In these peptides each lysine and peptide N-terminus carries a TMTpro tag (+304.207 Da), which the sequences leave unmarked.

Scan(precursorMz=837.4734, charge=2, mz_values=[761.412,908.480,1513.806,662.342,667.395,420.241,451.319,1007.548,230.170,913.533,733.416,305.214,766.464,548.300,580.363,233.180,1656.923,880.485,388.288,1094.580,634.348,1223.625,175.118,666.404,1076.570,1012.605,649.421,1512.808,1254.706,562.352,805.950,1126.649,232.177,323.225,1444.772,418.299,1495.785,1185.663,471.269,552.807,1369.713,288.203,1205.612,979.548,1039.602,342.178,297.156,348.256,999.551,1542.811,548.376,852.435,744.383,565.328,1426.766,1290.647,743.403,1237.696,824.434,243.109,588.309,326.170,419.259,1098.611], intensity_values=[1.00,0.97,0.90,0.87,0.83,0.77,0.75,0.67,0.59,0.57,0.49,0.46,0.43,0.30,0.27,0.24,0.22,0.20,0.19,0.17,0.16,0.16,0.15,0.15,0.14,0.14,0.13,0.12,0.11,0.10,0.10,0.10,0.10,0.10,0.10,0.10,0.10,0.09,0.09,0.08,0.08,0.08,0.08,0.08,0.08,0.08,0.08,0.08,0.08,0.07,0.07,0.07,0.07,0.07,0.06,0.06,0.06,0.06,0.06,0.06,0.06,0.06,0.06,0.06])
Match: DQNVFVSQ(deam)K (99%)
Elemental formula: C62[13C]14H122N14[15N]4O23 | Mass error: +2.5 ppm | Intensity explained: 68% | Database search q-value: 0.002 | Protein: Collagen alpha-3(VI) chain (Col6a3, E9PWQ3) | Protein positions: 1845-1853 | Taxon: Mus musculus
Assignments:
451.32,y1
580.36,y2
667.40,y3
766.46,y4
913.53,y5
1012.61,y6
1126.65,y7
1254.71,y8
420.24,b1
548.30,b2
662.34,b3
761.41,b4
908.48,b5
1007.55,b6
1094.58,b7
1223.63,b8
562.35,y2-H2O
743.40,b4-H2O
744.38,b4-NH3
1076.57,b7-H2O
1205.61,b8-H2O
634.35,a3
733.42,a4
880.49,a5
979.55,a6
243.11,int(QN)
342.18,int(QNV)
305.21,cleaved tag

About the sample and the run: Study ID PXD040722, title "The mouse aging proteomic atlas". The sample derives from Mus musculus. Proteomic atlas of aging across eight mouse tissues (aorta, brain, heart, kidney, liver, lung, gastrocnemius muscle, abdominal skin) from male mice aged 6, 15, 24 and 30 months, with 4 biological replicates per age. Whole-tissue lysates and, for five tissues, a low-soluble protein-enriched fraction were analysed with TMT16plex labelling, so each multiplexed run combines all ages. Recorded for this sample: strain: C57BL/6J; genotype: wild type; mixed in run: ages 6, 15, 24 and 30 months. Enzyme used for proteolysis: trypsin. Measurements were performed with Orbitrap Fusion Lumos as the instrument.